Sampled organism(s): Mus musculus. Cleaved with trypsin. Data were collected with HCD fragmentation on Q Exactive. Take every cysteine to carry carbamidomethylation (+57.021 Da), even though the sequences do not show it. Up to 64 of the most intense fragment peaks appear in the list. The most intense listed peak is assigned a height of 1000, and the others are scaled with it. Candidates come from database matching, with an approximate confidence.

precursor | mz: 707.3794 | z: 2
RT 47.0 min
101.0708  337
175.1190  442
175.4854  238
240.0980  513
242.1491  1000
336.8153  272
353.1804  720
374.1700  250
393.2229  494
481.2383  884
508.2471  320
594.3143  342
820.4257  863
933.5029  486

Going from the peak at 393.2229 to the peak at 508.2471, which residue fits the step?
For a gap of 115.0242, the match is aspartate (D), with residue mass 115.0269.

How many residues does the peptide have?
Length: 12 residues.

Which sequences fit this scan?
1) [-17.0265]-QQLQLLAQDAFR | 0.99

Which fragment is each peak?
y(1) (175.12), y(3) (393.22), y(4) (508.25), y(7) (820.43), y(8) (933.50), b(2) (240.10), b(3) (353.18), b(4) (481.24), b(5) (594.31), int QL (242.15), imm. Q (101.07)